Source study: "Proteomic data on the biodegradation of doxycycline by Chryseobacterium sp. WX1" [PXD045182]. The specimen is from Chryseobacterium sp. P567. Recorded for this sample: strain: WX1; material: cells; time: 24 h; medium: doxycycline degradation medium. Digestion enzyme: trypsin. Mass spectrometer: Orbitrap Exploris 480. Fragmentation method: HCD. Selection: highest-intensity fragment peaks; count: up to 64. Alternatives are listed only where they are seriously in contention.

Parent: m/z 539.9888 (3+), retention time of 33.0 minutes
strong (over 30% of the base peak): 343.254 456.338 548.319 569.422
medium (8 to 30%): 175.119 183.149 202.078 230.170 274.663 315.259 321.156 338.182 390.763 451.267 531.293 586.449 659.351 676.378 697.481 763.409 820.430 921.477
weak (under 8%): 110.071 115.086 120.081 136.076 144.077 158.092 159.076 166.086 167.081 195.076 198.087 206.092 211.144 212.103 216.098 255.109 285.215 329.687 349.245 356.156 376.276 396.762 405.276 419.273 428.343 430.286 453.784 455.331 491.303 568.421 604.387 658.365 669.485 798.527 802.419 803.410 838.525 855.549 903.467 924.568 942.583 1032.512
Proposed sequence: (+229.16)-ILLQTGSQPIYR (high)
Chemical formula: C71[13C]4H125N18[15N]O20; Calculated monoisotopic mass: 1616.9453 Da; Error: -0.4 ppm; Intensity explained: 83%; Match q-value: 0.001; From protein: S9 family peptidase (EU348_14890, A0A411DPV5); Protein positions: 88-99; Measured neutral mass: 1616.945 Da
Assignments:
mz,ion
136.076,immonium Y
158.092,y1-NH3
159.076,int TG
175.119,y1
183.149,int PI-CO
198.087,int SQ-H2O
211.144,int PI
216.098,int SQ
230.170,whole tag
274.663,y4++
315.259,a1
321.156,y2-NH3
338.182,y2
343.254,b1
428.343,a2
451.267,y3
456.338,b2
531.293,y4-NH3
548.319,y4
569.422,b3
659.351,y5-NH3
669.485,a4
676.378,y5
697.481,b4
763.409,y6
798.527,b5
802.419,y7-H2O
803.410,y7-NH3
820.430,y7
838.525,b6-NH3
855.549,b6
903.467,y8-H2O
921.477,y8
924.568,b7-H2O
942.583,b7
1032.512,y9-NH3